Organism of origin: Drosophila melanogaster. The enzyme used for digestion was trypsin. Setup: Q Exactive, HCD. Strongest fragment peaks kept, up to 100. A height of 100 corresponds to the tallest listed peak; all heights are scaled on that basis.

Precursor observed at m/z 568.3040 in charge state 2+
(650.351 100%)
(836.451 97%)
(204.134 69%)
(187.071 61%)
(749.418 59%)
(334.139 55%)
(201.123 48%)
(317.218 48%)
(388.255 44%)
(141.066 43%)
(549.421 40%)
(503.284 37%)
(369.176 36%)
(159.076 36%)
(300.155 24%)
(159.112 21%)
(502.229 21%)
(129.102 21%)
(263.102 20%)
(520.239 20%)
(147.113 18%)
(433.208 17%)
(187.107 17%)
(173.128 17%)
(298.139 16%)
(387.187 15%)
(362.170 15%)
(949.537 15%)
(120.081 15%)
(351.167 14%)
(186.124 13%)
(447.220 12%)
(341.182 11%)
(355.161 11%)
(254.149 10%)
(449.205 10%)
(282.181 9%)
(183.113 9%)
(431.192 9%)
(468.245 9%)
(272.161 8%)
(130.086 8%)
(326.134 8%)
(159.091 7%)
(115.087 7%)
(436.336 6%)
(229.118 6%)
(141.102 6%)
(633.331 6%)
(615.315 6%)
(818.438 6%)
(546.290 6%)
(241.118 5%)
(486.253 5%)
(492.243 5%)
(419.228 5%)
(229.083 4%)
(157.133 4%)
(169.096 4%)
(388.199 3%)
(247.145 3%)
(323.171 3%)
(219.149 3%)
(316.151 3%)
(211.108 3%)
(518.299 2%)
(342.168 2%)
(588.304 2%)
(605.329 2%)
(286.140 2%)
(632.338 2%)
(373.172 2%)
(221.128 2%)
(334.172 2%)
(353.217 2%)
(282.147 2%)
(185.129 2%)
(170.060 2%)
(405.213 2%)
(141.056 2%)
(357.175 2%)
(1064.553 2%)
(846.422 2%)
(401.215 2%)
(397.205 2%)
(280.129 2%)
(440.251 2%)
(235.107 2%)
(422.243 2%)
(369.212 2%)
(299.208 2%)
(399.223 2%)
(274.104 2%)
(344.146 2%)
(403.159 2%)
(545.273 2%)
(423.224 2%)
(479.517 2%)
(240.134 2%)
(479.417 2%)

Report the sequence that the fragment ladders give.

Precursor m/z = 568.3040, charge = 2+, neutral mass = 1134.593 Da.

Start at 19.018 (water plus a proton) and follow the y series from the C-terminus:
y1 147.113: +128.095 = K
y2 204.134: +57.021 = G
y3 317.218: +113.084 = L/I
y4 388.255: +71.037 = A
y5 503.284: +115.029 = D
y6 650.351: +147.067 = F
y7 749.418: +99.067 = V
y8 836.451: +87.033 = S
y9 949.537: +113.086 = L/I
y10 1064.553: +115.016 = D
Going from the last y ion to the whole peptide (MH+): 71.05 = A

b ladder, starting at 1.007 for a proton, read from the N-terminus:
b ion 187.071: +186.064 = a mass that would fit W, or A + D, or E + G
b ion 300.155: +113.084 = L/I
b ion 387.187: +87.032 = S
b ion 486.253: +99.066 = V

The peptide comes out as ADLSVFDALGK, calculated mass 1134.592 Da. The ladders do not distinguish L from I.

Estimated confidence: very strong, 99%
What each peak is:
mz,ion
650.351,y6
836.451,y8
204.134,y2
187.071,b2
749.418,y7
334.139,int. FDA
201.123,int. LS
317.218,y3
388.255,y4
503.284,y5
369.176,b4-H2O
159.076,a2
300.155,b3
129.102,y1-H2O
263.102,int. FD
147.113,y1
433.208,int. VFDA
187.107,y2-NH3
173.128,int. LS-CO
298.139,int. DLS-H2O
387.187,b4
362.170,int. VFD
949.537,y9
120.081,imm(F)
186.124,y2-H2O
447.220,int. FDAL
449.205,int. SVFD
183.113,int. LS-H2O
468.245,b5-H2O
272.161,a3
130.086,y1-NH3
229.118,int. DL
615.315,b6-H2O
818.438,y8-H2O
486.253,b5
157.133,int. AL-CO
247.145,int. VF
219.149,int. VF-CO
316.151,int. DLS
632.338,y6-H2O
282.147,b3-H2O
185.129,int. AL
357.175,int. DALG
1064.553,y10
235.107,int. FD-CO
299.208,y3-H2O